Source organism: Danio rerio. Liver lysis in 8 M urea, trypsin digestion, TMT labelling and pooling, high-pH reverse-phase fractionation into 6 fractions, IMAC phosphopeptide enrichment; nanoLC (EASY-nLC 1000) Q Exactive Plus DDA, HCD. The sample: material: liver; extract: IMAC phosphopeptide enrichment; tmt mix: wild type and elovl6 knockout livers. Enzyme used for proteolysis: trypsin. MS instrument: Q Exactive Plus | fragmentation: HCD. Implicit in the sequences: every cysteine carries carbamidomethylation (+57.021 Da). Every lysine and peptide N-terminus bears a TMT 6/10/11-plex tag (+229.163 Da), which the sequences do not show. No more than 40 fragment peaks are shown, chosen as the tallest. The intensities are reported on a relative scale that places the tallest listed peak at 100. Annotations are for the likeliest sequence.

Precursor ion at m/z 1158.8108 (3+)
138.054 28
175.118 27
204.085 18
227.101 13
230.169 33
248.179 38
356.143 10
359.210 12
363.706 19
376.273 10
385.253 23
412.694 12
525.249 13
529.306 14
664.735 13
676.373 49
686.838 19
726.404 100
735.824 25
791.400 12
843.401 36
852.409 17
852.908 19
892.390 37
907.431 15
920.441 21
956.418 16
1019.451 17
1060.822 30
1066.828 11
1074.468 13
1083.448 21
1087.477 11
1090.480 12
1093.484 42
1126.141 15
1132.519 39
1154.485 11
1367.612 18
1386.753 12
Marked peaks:
mz,ion
175.12,y1
230.17,cleaved tag
359.21,b1
363.71,b5-H3PO4++
385.25,y3
412.69,b5++
525.25,b7++
529.31,y5
676.37,y6
686.84,b11-H3PO4++
726.40,b5-H3PO4
735.82,b11++
791.40,y7
843.40,b14-H3PO4++
892.39,b14++
907.43,b15-H3PO4++
920.44,y8
956.42,b15++
1126.14,precursor-H3PO4+++
1132.52,y10
Sequence: EGART[Phospho]PQGSYNPTDQPS[Phospho]S[Phospho]PDEDFGSPLR - 85%
Modified residues: phosphorylation on T5, phosphorylation on S17 and phosphorylation on S18 | Calculated mass: 3473.4054 Da | Backbone bonds with an ion: 13 of 27 | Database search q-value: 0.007 | Neutral mass: 3473.411 Da | Residues the ladder does not order: G2-T5, P6-Q7, G8-N11, P12-D14, P16-S18, P19-D20, G24-S25, P26-L27